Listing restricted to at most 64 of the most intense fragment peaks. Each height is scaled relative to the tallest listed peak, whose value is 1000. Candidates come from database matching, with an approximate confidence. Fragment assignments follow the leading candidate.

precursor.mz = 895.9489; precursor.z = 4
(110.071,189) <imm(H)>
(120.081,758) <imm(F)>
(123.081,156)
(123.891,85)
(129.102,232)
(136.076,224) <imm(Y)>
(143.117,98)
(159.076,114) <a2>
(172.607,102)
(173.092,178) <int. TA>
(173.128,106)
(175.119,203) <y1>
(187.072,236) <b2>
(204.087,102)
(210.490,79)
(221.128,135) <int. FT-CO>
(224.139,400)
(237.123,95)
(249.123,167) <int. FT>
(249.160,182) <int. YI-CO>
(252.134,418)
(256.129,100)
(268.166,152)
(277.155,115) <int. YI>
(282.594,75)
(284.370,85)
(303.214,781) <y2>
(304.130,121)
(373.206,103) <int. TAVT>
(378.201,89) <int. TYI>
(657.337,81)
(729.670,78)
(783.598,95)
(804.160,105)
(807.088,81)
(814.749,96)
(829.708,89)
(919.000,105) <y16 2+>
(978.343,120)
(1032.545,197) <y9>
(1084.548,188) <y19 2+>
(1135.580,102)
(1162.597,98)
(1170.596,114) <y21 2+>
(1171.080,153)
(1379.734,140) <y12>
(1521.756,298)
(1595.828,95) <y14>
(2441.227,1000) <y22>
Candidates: {"GEFTGTYITAVTATSN(deam)EIKESPLHGTQNTIN(deam)KR": "85%", "something unlisted": "15%"}
Molecular formula: C154H246N42O56 | Monoisotopic mass: 3579.7693 Da | Precursor mass error: -0.8 ppm | Protein: Avidin (AVD, P02701) | Protein positions: 51-83

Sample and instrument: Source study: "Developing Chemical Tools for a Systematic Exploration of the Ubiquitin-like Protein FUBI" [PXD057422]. The sample originates from Homo sapiens. Enzyme used for proteolysis: trypsin. Acquired on Orbitrap Exploris 480. Fragments with a clear isotope pattern were recalculated as singly charged ions.